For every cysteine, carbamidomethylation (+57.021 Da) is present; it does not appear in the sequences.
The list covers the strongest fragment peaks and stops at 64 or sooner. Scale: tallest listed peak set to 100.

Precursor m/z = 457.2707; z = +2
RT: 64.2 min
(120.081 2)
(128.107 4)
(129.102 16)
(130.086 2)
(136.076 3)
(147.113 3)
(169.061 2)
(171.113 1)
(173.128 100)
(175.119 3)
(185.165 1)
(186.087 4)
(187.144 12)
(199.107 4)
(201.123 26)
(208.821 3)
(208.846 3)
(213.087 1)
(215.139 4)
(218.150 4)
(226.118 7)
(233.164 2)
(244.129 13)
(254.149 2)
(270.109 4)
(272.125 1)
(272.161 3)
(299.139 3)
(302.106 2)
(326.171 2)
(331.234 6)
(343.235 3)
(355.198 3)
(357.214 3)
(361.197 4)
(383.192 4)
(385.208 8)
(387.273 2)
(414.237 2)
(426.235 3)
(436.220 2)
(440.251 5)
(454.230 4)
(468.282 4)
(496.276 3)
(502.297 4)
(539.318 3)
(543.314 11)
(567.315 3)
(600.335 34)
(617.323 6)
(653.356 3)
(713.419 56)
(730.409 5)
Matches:
  SILGPDLAK 99%
Elemental formula: C41H72N10O13 | Calculated mass: 912.5280 Da | Error: -1.3 ppm | Matched intensity: 67% | Cleavages seen: 7 of 8 | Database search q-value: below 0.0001 | Measured neutral mass: 912.527 Da
Fragment assignments:
mz,ion
129.10,y1-H2O
130.09,y1-NH3
147.11,y1
171.11,LG internal
173.13,a2
201.12,b2
213.09,PD internal
218.15,y2
270.11,GPD internal
272.16,y5^2+
326.17,PDL internal
331.23,y3
357.21,y7^2+
383.19,LGPD internal
468.28,b5
543.31,y5
600.34,y6
713.42,y7

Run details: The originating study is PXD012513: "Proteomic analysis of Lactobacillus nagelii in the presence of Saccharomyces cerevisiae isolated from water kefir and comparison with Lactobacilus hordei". Recorded for this sample: organism: Liquorilactobacillus hordei; strain: TMW 1.1822; material: whole culture cells; treatment: none (single culture); time: 10 hour; medium: water kefir medium. Protease: trypsin. Measured on Q Exactive HF (HCD).